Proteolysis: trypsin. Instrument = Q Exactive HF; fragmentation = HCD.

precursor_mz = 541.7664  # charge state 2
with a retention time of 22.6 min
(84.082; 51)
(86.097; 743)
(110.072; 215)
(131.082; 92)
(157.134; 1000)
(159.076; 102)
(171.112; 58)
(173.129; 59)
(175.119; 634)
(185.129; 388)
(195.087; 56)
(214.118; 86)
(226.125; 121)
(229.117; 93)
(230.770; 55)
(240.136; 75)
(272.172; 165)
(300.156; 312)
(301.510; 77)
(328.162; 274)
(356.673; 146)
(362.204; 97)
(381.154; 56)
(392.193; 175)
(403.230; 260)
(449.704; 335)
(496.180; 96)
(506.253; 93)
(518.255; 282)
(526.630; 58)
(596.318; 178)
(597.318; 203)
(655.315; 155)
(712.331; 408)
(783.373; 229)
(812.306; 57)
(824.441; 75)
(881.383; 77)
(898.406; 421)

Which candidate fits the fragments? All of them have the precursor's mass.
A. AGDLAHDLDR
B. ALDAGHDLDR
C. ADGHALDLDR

ALDAGHDLDR, candidate B. The b and y ions that match come to 6 for A, 14 for B and 5 for C.

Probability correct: 0.99
Peak labels: Imm-L/I 86.097, Imm-H 110.072, a2 157.134, y1 175.119, b2 185.129, int(GH) 195.087, int(LD) 229.117, b3 300.156, y5++ 328.162, y6++ 356.673, int(DAGH) 381.154, y7++ 392.193, y3 403.230, y8++ 449.704, y9++ 506.253, y4 518.255, y5 655.315, y6 712.331, y7 783.373, y8-NH3 881.383, y8 898.406